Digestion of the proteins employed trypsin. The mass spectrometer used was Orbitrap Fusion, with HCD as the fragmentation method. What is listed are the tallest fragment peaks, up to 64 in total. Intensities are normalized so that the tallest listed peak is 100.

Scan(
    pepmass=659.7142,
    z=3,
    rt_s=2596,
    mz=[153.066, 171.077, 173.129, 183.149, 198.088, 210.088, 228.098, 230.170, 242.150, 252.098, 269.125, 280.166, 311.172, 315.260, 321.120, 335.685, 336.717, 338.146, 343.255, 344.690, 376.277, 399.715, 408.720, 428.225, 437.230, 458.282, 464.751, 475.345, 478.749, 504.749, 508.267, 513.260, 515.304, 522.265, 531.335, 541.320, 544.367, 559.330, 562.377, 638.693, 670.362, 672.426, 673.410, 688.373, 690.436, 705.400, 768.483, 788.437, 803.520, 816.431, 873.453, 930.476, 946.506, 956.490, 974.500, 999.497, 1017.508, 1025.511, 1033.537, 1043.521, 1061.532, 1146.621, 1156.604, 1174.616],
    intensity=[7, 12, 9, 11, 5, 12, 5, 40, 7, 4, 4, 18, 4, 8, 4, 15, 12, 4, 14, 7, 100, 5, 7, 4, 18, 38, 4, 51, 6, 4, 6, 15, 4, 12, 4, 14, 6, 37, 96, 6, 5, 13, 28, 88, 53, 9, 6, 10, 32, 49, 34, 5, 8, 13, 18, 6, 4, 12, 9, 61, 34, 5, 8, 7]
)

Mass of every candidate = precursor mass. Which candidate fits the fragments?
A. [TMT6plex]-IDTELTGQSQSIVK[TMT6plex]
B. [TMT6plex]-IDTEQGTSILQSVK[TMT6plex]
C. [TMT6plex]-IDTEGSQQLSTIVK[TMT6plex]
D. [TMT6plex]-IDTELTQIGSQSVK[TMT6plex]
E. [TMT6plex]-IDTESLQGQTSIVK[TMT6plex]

The peptide is [TMT6plex]-IDTEQGTSILQSVK[TMT6plex] (B).

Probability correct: 0.99
Annotated peaks:
376.277: y1
562.377: y3
688.373: b4
1043.521: b8-H2O
690.436: y4
475.345: y2
816.431: b5
230.170: cleaved tag
458.282: b2
559.330: b3
873.453: b6
1061.532: b8
803.520: y5
673.410: y4-NH3
974.500: b7
541.320: b3-H2O
343.255: b1
956.490: b7-H2O
672.426: y4-H2O
336.717: y4-H2O++
788.437: a5
1033.537: a8
1156.604: b9-H2O
946.506: a7
315.260: a1
1174.616: b9
242.150: internal LQ
544.367: y3-H2O
1146.621: a9
670.362: b4-H2O
531.335: a3